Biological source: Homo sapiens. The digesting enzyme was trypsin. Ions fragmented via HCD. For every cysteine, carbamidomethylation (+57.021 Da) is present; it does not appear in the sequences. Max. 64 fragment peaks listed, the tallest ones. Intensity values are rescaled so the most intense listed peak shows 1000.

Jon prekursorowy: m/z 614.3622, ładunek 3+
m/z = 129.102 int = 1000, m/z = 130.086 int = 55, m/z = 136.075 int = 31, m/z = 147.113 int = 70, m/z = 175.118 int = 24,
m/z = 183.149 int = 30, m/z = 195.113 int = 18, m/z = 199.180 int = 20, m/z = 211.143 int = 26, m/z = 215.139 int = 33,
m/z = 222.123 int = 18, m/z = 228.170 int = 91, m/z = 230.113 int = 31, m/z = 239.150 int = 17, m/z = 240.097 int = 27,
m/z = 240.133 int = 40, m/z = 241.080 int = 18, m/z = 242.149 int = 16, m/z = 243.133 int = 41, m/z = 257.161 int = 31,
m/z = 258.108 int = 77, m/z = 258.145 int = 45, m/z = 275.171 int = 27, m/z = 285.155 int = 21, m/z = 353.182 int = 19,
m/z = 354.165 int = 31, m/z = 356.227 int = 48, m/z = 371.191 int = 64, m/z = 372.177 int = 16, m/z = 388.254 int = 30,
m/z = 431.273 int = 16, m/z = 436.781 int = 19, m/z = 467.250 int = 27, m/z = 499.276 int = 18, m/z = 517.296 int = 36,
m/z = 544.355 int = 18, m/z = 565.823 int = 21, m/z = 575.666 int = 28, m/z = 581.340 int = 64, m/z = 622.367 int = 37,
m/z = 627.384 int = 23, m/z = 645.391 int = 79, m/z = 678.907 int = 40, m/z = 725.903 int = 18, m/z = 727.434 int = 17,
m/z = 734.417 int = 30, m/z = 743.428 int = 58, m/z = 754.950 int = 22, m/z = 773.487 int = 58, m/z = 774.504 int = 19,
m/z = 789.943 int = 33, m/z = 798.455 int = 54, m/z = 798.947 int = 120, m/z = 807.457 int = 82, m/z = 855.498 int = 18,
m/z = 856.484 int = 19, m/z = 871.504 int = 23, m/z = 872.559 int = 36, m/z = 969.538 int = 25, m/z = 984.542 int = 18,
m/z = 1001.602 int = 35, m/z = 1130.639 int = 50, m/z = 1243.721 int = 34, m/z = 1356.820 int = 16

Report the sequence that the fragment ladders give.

The precursor is at m/z 614.3622, its charge is 3+, and its neutral mass is 1840.065 Da.

y ladder as read from the C-terminus, with water plus a proton (19.018) as the base:
y1 147.113: +128.095 = K
y2 275.171: +128.058 = Q
y3 388.254: +113.083 = L/I
y4 517.296: +129.042 = E
y5 645.391: +128.095 = K
y6 773.487: +128.096 = K
y7 872.559: +99.072 = V
y8 1001.602: +129.043 = E
y9 1130.639: +129.037 = E
y10 1243.721: +113.082 = L/I
Interval from the last y ion to the full peptide (MH+): 597.35 = a stretch that the mass alone does not identify

b series, N-terminal residue first, counted from a proton (1.007):
b2 228.170: +227.163 = a gap that fits K + V (order open)
b3 356.227: +128.057 = Q

Between the cleavages of b 356.227 and y 1243.721, by the precursor mass: 242.13 = a gap that fits E + L/I, or K + N (order open)

These singly charged ions give only part of the sequence: [gap 227.163]Q[gap 242.13]LEEVKKELQK. L = Leu or Ile.

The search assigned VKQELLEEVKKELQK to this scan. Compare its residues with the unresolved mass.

227.163 = VK (calculated 227.163)
242.13 = EL (calculated 242.127)
The peptide's calculated mass is 1840.067 Da.

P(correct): 99%
Fragment ions:
129.102 y_1-H2O
130.086 y_1-NH3
147.113 y_1
211.143 b_2-NH3
215.139 int EL-CO
228.170 b_2
230.113 int QE-CO
240.097 int QE-H2O
242.149 int LQ
243.133 int EL
257.161 y_2-H2O
258.108 int QE
258.145 y_2-NH3
275.171 y_2
353.182 int QEL-H2O
354.165 int LEE-H2O
356.227 b_3
371.191 int QEL
372.177 int LEE
388.254 y_3
436.781 y_7²⁺
517.296 y_4
565.823 y_9²⁺
581.340 y_14³⁺
622.367 y_10²⁺
627.384 y_5-H2O
645.391 y_5
678.907 y_11²⁺
734.417 y_12-H2O²⁺
743.428 y_12²⁺
773.487 y_6
798.455 y_13-H2O²⁺
798.947 y_13-NH3²⁺
807.457 y_13²⁺
871.504 y_14²⁺
872.559 y_7
1001.602 y_8
1130.639 y_9
1243.721 y_10